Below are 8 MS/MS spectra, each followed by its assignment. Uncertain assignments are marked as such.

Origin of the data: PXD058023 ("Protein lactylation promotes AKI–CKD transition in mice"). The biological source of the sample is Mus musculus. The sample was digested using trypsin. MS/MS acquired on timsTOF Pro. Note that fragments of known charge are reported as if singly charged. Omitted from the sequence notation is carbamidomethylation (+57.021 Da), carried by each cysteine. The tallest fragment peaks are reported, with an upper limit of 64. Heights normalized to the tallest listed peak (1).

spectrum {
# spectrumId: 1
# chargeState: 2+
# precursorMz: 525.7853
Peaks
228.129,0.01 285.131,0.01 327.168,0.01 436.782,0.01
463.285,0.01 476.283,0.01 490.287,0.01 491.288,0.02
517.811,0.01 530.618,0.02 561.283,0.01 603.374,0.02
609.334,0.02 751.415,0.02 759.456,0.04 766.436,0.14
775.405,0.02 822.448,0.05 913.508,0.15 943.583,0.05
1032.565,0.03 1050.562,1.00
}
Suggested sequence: HFYIK(hib)EK
How sure: 85%
Modified residues: hydroxyisobutyrylation on K5
Precursor mass error: +1.4 ppm
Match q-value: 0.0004
What each peak is:
490.287: y3
603.374: y4
766.436: y5
913.508: y6
285.131: b2
561.283: b4
775.405: b5
1050.562: parent
491.288: int(YIK(hib))

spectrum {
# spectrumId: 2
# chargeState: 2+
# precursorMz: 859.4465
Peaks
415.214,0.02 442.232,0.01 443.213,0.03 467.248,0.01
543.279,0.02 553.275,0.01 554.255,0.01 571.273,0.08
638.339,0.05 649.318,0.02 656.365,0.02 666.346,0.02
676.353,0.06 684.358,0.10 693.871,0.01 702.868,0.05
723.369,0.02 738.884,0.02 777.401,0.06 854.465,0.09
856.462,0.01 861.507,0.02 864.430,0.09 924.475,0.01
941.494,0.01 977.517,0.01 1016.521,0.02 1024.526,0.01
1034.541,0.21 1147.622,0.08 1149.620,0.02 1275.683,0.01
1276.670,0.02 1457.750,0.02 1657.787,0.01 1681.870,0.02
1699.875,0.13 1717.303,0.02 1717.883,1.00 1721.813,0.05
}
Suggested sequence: ELAEQLGLSTGEK(hib)EK
How sure: 80%
What each peak is:
676.353: y5
777.401: y6
864.430: y7
977.517: y8
1034.541: y9
1147.622: y10
1275.683: y11
638.339: y11^2
702.868: y12^2
443.213: b4
571.273: b5
684.358: b6
854.465: b8
941.494: b9
1016.521: y9-H2O
1457.750: y13-H2O
666.346: b6-H2O
723.369: b7-H2O
924.475: b9-NH3
1024.526: b10-H2O
543.279: a5
656.365: a6
1717.883: parent
442.232: int(LAEQ)

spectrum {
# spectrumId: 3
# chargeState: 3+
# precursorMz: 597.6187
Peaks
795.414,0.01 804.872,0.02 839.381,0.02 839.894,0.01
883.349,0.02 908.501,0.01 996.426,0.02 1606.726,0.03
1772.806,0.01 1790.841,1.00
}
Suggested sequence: IAK(hib)CHVIGTCSSDEK
How sure: 40%
What each peak is:
883.349: y8
996.426: y9
1606.726: y13
839.381: y14^2
795.414: b6
908.501: b7
1790.841: parent

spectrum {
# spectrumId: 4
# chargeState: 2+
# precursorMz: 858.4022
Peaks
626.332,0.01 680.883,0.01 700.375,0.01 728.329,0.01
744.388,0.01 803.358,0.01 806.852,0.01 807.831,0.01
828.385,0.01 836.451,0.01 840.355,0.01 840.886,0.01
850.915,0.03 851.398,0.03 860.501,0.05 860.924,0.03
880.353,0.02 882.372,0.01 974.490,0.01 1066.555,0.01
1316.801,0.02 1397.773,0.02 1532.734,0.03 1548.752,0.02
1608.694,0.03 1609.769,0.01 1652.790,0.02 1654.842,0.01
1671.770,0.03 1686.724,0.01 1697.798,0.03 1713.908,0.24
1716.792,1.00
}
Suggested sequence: LFDDCTQQFKAEK(hib)
How sure: 30%
Next best: LFDDCTQQFK(hib)AEK, probability 10%
What each peak is (first sequence):
836.451: y6
728.329: y11^2
880.353: b7

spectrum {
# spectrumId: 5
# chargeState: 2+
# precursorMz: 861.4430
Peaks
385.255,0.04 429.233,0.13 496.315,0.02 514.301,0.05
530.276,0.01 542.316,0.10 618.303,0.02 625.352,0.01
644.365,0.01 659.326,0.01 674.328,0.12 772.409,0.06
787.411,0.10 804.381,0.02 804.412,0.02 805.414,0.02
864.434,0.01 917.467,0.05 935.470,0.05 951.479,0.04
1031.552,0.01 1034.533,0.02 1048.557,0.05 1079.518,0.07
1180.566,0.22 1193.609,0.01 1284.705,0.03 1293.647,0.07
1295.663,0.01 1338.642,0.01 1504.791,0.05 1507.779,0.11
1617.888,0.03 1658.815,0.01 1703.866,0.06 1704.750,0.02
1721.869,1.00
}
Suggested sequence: VDK(hib)ITEYLCEPLR
How sure: 90%
Modified residues: hydroxyisobutyrylation on K3
Precursor mass error: +0.5 ppm
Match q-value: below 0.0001
What each peak is:
385.255: y3
514.301: y4
674.328: y5
787.411: y6
1079.518: y8
1180.566: y9
1293.647: y10
1507.779: y11
429.233: b3
542.316: b4
772.409: b6
935.470: b7
1048.557: b8
625.352: b5-H2O
917.467: b7-H2O
1721.869: parent

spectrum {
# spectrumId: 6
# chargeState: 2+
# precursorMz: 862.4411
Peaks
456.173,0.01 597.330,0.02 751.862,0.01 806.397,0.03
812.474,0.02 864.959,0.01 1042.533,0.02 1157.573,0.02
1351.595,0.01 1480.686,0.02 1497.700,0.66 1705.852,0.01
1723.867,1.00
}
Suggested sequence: LLPNEDCAK(hib)AHIEK
How sure: 40%
What each peak is:
597.330: y5
1042.533: y8
1157.573: y9
1497.700: y12
1480.686: y12-NH3
1723.867: parent
456.173: int(PNED)

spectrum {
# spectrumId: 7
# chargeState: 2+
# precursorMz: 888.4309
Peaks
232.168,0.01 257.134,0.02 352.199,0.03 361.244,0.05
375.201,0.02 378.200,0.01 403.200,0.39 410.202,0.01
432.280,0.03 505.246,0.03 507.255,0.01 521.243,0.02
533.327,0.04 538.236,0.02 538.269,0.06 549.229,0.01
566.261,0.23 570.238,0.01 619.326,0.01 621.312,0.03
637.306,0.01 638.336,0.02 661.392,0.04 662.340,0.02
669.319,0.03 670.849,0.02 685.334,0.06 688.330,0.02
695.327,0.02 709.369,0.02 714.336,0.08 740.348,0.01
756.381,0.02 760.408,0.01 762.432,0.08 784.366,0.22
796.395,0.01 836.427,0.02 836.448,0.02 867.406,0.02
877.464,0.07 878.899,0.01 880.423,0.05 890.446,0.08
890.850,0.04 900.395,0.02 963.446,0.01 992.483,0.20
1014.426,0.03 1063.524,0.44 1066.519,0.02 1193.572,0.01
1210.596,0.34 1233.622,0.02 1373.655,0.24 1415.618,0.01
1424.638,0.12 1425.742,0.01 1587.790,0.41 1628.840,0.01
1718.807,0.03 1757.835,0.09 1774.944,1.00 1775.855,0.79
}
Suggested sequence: GMK(hib)YFADDTQTALTK
How sure: 90%
Modified residues: hydroxyisobutyrylation on K3
Precursor mass error: +1.4 ppm
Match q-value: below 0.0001
What each peak is:
361.244: y3
432.280: y4
533.327: y5
661.392: y6
762.432: y7
877.464: y8
992.483: y9
1063.524: y10
1210.596: y11
1373.655: y12
1587.790: y13
1718.807: y14
403.200: b3
566.261: b4
784.366: b6
1014.426: b8
1415.618: b12
1193.572: y11-NH3
549.229: b4-NH3
695.327: b5-H2O
375.201: a3
538.269: a4
1775.855: parent
378.200: int(K(hib)Y)

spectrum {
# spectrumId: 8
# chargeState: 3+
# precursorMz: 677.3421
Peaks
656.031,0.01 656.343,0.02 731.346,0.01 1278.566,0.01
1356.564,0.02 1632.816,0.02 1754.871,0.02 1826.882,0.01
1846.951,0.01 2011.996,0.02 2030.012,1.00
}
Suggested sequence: M(ox)IK(hib)HALDFIQHFNEGK
How sure: 35%
What each peak is:
731.346: y6
1826.882: b14
2030.012: parent